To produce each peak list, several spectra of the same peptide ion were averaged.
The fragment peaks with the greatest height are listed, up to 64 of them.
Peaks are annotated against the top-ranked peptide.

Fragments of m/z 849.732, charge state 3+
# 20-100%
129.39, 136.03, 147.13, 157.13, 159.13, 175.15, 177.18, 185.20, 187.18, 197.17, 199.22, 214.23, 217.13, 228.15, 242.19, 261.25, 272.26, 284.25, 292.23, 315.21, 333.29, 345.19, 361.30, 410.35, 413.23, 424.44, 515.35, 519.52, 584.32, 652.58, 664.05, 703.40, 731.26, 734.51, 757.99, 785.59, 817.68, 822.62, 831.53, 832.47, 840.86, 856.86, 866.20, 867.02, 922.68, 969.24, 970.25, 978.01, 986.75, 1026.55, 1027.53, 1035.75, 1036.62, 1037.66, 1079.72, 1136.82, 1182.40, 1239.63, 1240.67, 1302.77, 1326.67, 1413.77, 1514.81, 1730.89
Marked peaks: 136.03 imm(Y) | 147.13 y1+ | 157.13 a2+ | 185.20 b2+ | 214.23 a3+ | 242.19 b3+ | 261.25 y3+ | 424.44 y4+ | 584.32 y5+ | 664.05 y13++ | 731.26 y6+ | 757.99 y15++ | 822.62 y16++ | 832.47 y7+ | 866.20 y17++ | 922.68 y18++ | 1026.55 y9+ | 1027.53 y9+ isotope | 1036.62 y20++ | 1182.40 y23++ | 1239.63 y12+ | 1240.67 y12+ isotope | 1326.67 y13+ | 1413.77 y14+ | 1514.81 y15+ | 1730.89 y17+
Possible sequences:
- LAGFSVQ(deam)ISETSSGGVGHTFC(cam)YGGK (prob. 99%)
PTMs: deamidation on Q7 and carbamidomethylation on C21
Chemical formula: C111H167N29O38S
Theoretical neutral mass: 2546.1748 Da
Explained intensity: 47%
Order not shown by the fragments: L1-A2, F4-S5, V6-Q7, G14-V16, G17-H18

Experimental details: Organism(s): Zea mays. Fragmented by HCD. Fragment m/z values are accurate only to about 0.5.